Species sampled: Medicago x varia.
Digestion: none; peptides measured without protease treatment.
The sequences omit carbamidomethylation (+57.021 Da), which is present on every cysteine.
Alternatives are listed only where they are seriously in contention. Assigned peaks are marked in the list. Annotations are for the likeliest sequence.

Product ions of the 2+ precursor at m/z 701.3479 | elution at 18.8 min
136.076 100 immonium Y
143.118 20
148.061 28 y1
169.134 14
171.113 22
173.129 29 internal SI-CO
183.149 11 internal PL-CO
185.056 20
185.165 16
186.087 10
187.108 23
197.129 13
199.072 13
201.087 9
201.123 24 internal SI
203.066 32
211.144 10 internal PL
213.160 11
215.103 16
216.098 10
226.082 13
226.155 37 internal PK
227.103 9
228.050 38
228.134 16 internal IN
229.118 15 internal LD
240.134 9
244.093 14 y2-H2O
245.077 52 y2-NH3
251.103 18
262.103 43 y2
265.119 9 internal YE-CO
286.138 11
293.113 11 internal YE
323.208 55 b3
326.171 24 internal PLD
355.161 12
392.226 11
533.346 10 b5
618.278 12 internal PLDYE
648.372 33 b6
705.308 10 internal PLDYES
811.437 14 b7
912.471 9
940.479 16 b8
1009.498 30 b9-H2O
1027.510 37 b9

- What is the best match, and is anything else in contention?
  - PPKPLDYESINE 0.99

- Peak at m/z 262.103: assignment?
  The m/z 262.103 peak is y2, meaning the last 2 residues (NE), charge 1+.

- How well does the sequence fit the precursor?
  Calc. m/z 701.3485, error -0.8 ppm.

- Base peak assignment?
  It is immonium Y at m/z 136.076: the immonium ion of tyrosine.